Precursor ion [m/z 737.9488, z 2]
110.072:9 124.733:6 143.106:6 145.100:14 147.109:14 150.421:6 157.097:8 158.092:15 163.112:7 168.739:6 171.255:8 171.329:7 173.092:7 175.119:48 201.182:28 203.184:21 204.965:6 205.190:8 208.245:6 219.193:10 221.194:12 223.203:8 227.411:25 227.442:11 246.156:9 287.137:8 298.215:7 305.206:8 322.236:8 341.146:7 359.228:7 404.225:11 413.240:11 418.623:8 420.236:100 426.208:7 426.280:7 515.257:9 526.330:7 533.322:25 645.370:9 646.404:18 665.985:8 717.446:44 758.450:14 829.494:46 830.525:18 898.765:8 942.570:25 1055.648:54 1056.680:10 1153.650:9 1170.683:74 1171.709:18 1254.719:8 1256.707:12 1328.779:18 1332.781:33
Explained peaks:
175.119 y1
246.156 y2
404.225 y4
645.370 y6
758.450 y7
829.494 y8
942.570 y9
1055.648 y10
420.236 b1
533.322 b2
646.404 b3
717.446 b4
830.525 b5
158.092 y1-NH3
515.257 y5-NH3
173.092 int. TA
287.137 int. QGT
298.215 int. LLA
Suggested sequence: (itraq8)-DLLALLQGTAR
Confidence: very high, 99%
Modified residues: an iTRAQ 8-plex tag on the N-terminus; Molecular formula: C58[13C]7H115N18[15N]O19; Mass error: +0.6 ppm; Bond coverage: 8 of 10; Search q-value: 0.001; Measured neutral mass: 1473.883 Da

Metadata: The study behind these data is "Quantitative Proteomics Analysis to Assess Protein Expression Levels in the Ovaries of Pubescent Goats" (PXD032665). The biological material was derived from Capra hircus. Experimental condition: strain: Anhui white goat; material: ovary; itraq mix: prepubertal and pubertal ovaries. Proteolytic enzyme: trypsin. What were the spectra measured on? Q Exactive HF.